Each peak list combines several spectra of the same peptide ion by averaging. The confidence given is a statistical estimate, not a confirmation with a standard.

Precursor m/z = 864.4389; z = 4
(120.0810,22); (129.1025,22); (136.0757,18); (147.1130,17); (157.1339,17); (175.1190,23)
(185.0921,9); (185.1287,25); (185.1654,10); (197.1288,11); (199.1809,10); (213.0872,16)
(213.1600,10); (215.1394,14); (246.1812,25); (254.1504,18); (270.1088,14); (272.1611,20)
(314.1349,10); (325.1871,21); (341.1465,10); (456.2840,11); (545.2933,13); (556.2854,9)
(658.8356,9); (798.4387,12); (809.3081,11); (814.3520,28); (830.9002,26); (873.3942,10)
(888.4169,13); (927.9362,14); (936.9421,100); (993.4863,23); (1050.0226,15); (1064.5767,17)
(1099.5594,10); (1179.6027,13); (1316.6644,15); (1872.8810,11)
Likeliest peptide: IASAIADGVTETQVLLPDGASEHDYSLRPSDVK
Est. probability: 99%
Modified residues: none; Formula: C149H240N40O54; Theoretical neutral mass: 3453.7264 Da; Matched intensity: 79%; Bonds covered: 16 of 32; Residues the ladder does not order: I1-A2, A4-I5, A6-V9, T10-Q13, G19-E22, Y25-R28, P29-D31
Interpreted peaks: {"y1": 147.1130, "y2": 246.1812, "y5": 545.2933, "y9": 1064.5767, "y10": 1179.6027, "y11": 1316.6644, "y11(2+)": 658.8356, "y15(2+)": 830.9002, "y16(2+)": 888.4169, "y17": 1872.8810, "y17(2+)": 936.9421, "y18(2+)": 993.4863, "y19(2+)": 1050.0226, "y20(2+)": 1099.5594, "b2": 185.1287, "b3": 272.1611, "b5": 456.2840, "b9": 798.4387, "y1-H2O": 129.1025, "y17-H2O(2+)": 927.9362, "b3-H2O": 254.1504, "b4-H2O": 325.1871, "a2": 157.1339, "internal-PS": 185.0921, "internal-VL-CO": 185.1654, "internal-PD": 213.0872, "internal-VL": 213.1600, "internal-PDG": 270.1088, "internal-PDGA": 341.1465, "imm Y": 136.0757}

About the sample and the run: The biological material was derived from Escherichia coli. The peptide ions were fragmented by HCD.